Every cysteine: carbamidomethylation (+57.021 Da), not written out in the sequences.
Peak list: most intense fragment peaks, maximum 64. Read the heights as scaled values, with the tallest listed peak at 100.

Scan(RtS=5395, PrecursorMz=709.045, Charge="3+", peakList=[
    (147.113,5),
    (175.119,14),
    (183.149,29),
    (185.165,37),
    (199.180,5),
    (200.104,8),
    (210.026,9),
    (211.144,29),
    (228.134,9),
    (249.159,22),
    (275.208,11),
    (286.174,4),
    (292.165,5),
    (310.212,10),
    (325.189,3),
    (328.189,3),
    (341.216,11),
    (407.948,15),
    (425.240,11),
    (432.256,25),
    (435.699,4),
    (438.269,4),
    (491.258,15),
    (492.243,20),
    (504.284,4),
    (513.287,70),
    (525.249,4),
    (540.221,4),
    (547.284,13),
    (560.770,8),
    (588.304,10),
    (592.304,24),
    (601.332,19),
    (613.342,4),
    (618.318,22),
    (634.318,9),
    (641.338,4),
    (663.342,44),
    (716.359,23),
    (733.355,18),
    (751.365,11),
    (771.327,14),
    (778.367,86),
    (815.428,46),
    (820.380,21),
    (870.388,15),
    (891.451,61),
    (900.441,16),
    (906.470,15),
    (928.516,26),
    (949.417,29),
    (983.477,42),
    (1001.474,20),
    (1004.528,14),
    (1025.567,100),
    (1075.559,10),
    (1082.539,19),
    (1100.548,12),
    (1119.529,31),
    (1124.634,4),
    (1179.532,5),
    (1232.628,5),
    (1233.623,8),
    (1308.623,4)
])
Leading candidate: LVQYHQMTVPLVDYYKK
How sure: 99%
Formula: C100H153N23O26S; Matched intensity: 51%; Backbone bonds with an ion: 13 of 16; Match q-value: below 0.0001; Source protein: Adenylate kinase (let-754, P34346); Protein's organism: Caenorhabditis elegans
Identified fragments: 147.11 -> y1 | 183.15 -> PL-CO internal | 185.17 -> a2 | 211.14 -> PL internal | 228.13 -> VQ internal | 275.21 -> y2 | 292.17 -> YK internal | 310.21 -> VPL internal | 341.22 -> b3 | 425.24 -> PLVD internal | 438.27 -> y3 | 492.24 -> b8-H2O^2 | 504.28 -> b4 | 513.29 -> y8^2 | 588.30 -> PLVDY internal | 601.33 -> y4 | 613.34 -> y10^2 | 641.34 -> b5 | 716.36 -> y5 | 751.37 -> PLVDYY internal | 815.43 -> y6 | 900.44 -> b7 | 928.52 -> y7 | 983.48 -> b8-H2O | 1001.47 -> b8 | 1025.57 -> y8 | 1082.54 -> b9-H2O | 1100.55 -> b9 | 1124.63 -> y9
Looks chimeric with: AAGATIVHDITEESDADGSIR/3 at m/z 710.01, with 175.12 -> y1 | 200.10 -> b3 | 432.26 -> y4 | 547.28 -> y5 | 618.32 -> y6 | 820.38 -> y8 | 949.42 -> y9

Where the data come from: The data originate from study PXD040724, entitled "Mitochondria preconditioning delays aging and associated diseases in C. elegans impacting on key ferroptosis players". Sampled organism(s): Caenorhabditis elegans. Cleaved with trypsin. Acquired on Q Exactive.